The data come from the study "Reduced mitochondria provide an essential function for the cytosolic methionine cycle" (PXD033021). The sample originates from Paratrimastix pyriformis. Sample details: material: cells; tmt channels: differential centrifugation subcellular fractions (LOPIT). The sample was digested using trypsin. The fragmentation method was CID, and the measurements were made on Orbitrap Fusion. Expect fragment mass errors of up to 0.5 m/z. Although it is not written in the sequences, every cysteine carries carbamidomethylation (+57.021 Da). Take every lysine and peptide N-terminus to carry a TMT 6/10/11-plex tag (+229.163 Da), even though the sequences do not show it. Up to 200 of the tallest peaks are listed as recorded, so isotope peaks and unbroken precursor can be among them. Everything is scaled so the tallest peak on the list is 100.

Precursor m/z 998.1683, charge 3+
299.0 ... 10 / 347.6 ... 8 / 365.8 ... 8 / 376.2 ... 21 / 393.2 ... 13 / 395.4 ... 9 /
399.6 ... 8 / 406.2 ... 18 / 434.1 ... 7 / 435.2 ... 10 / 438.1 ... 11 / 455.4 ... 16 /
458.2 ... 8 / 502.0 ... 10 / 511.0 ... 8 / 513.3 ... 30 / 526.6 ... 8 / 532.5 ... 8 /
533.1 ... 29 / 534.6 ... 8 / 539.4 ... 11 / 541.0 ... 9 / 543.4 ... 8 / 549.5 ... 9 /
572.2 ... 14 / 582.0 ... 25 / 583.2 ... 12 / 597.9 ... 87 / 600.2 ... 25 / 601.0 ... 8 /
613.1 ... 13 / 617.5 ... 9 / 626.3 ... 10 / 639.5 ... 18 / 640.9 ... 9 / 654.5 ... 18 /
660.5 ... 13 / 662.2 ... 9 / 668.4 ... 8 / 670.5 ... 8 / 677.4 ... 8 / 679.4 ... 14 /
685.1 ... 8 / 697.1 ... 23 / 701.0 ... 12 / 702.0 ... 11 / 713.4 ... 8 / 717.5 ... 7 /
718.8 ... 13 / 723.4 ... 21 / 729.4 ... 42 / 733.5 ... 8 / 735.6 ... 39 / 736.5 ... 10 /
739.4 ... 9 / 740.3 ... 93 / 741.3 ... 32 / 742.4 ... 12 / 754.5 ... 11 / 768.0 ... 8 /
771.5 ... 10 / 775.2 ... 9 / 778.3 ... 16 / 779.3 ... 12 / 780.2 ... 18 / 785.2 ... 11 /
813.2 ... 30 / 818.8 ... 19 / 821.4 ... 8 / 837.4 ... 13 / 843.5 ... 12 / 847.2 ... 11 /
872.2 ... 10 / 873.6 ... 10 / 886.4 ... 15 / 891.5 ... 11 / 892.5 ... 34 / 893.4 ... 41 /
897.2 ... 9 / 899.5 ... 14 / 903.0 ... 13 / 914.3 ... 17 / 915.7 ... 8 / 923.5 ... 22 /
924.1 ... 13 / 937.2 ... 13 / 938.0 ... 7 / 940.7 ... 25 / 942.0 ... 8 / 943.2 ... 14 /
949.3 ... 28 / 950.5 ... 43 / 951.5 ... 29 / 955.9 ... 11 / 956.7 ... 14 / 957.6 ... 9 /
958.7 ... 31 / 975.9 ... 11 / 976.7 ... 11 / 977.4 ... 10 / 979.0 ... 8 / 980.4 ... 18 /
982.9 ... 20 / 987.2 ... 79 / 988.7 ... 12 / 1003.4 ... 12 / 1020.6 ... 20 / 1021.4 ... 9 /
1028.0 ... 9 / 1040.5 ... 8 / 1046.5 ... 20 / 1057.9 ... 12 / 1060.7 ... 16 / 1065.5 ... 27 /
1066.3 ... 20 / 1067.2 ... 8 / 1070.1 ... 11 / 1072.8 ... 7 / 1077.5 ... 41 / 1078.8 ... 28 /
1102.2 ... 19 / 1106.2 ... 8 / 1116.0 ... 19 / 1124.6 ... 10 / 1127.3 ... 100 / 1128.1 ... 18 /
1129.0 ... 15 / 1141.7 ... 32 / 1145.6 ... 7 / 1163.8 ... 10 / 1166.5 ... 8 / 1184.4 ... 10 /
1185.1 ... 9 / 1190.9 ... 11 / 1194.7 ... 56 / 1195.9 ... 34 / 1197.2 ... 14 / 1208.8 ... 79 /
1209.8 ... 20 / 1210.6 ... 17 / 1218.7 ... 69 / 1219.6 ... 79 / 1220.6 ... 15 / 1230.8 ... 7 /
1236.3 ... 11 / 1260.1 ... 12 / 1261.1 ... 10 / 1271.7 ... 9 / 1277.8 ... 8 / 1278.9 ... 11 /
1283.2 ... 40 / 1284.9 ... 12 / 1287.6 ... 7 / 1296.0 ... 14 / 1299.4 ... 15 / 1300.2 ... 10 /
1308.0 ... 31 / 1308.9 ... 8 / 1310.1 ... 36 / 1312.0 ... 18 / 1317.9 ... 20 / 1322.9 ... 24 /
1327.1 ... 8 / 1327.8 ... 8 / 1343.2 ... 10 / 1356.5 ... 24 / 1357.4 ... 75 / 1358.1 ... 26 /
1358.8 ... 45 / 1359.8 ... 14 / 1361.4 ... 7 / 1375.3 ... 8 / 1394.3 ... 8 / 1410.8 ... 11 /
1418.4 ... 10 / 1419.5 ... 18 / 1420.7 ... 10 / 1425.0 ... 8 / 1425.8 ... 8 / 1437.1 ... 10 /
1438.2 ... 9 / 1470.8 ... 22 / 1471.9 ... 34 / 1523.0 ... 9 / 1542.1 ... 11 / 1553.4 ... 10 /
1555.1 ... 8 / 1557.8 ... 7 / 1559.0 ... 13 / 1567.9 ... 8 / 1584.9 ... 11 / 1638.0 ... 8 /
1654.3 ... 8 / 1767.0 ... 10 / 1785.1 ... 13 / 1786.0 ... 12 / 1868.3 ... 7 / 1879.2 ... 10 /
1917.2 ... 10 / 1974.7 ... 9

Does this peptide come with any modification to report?
No.

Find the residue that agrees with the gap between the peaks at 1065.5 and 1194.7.
A residue mass of 129.0, that of glutamate (E), matches the observed gap of 129.2.

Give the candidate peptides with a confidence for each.
FFTDPLDEYLSQVMGQYESHK - 0.99

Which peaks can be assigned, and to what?
376.2 y1, 513.3 y2, 729.4 y4, 892.5 y5, 1020.6 y6, 511.0 y6^2, 1077.5 y7, 1208.8 y8, 818.8 y12^2, 1078.8 y16^2, 1127.3 y17^2, 740.3 b4, 837.4 b5, 950.5 b6, 1065.5 b7, 1194.7 b8, 597.9 b8^2, 1357.4 b9, 1470.8 b10, 735.6 b10^2, 1557.8 b11, 843.5 b12^2, 893.4 b13^2, 958.7 b14^2, 987.2 b15^2, 1197.2 b18^2, 741.3 b4+i, 951.5 b6+i, 1021.4 y6+i, 1195.9 b8+i, 1209.8 y8+i

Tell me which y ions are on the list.
y1, y2, y4, y5, y6, y7, y8, y12, y16 and y17.